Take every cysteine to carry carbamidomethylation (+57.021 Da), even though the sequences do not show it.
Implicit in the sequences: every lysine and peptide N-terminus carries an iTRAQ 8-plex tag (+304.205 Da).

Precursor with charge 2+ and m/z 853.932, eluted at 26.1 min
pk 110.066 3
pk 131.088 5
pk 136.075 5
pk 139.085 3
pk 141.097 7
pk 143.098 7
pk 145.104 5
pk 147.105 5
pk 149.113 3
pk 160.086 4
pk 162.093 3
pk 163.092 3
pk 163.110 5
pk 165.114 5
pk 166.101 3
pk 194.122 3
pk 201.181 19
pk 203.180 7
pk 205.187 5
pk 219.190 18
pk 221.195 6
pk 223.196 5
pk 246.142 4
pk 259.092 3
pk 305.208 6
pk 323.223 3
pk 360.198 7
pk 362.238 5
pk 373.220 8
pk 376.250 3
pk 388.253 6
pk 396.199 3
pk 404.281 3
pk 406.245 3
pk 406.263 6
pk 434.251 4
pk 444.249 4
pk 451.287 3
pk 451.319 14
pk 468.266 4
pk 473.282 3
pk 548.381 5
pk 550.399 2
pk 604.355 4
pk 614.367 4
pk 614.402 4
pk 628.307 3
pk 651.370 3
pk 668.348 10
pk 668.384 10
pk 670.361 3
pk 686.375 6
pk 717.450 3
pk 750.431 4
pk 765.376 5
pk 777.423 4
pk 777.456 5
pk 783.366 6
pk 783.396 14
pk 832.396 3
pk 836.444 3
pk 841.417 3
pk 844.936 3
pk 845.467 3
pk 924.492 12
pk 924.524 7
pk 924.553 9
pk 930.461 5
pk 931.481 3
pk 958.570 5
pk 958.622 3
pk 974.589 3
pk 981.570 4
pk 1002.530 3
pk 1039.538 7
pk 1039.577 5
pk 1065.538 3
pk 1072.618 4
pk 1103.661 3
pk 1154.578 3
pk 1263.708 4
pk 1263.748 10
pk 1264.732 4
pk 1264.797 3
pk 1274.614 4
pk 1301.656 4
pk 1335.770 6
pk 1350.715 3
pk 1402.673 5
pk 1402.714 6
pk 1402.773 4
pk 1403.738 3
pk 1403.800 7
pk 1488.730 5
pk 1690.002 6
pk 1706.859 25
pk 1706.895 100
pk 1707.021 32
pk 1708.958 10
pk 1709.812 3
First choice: TFDN(deam)FYYK (likely)
Precursor neutral mass: 1705.849 Da
Marked peaks:
precursor 1706.90
b4 783.40
y1 451.32
b3 668.35
y5 1039.54
y4 924.52
b1 406.26
y3 777.46
b5 930.46
b4-H2O 765.38
imm(Y) 136.08
y7 1301.66
precursor-H2O++ 844.94
y6 1154.58

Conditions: Sample organism: Arachis hypogaea. Proteins were proteolysed with trypsin. The data come from TripleTOF 5600.